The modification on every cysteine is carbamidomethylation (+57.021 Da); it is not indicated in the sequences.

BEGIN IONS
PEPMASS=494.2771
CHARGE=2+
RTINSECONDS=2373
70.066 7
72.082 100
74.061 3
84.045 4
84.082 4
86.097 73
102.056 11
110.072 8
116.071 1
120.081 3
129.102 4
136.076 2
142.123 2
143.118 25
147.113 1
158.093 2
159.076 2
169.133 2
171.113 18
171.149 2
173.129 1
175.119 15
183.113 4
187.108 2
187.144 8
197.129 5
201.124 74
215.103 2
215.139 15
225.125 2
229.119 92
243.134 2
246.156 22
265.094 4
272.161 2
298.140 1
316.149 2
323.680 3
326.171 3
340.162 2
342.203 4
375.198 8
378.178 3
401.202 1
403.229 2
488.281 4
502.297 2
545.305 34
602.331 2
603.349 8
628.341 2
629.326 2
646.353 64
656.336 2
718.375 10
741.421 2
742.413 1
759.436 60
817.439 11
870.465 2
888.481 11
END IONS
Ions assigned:
175.119 y1
246.156 y2
375.198 y3
488.281 y4
545.305 y5
646.353 y6
323.680 y6++
759.436 y7
888.481 y8
229.119 b2
342.203 b3
158.093 y1-NH3
628.341 y6-H2O
629.326 y6-NH3
741.421 y7-H2O
742.413 y7-NH3
870.465 y8-H2O
201.124 a2
143.118 int. GI-CO
159.076 int. TG
171.113 int. GI
187.144 int. IT-CO
197.129 int. IT-H2O
215.139 int. IT
225.125 int. EI-H2O
243.134 int. EI
272.161 int. ITG
401.202 int. EITG
72.082 Imm-V
74.061 Imm-T
84.045 Imm-E-H2O
86.097 Imm-L/I
102.056 Imm-E
Rank 1: VEITGIEAR (0.99)
Modified residues: none
Formula: C42H74N12O15
Calculated mass: 986.5397 Da
Error: -0.0 ppm
Backbone bonds with an ion: 8 of 8
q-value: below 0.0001
Protein match: Probable nicotinate-nucleotide adenylyltransferase (nadD, A1B1M9)
Protein positions: 78-86
Organism: Paracoccus denitrificans
Observed mass: 986.540 Da
Order taken from the database: none

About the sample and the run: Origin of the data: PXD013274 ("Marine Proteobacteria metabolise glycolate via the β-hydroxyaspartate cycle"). Sample from Paracoccus denitrificans PD1222. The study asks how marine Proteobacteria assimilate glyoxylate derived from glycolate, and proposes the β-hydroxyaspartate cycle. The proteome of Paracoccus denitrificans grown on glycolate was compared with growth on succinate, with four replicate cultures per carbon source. Digestion was done with trypsin. Measurements were performed with Q Exactive as the instrument.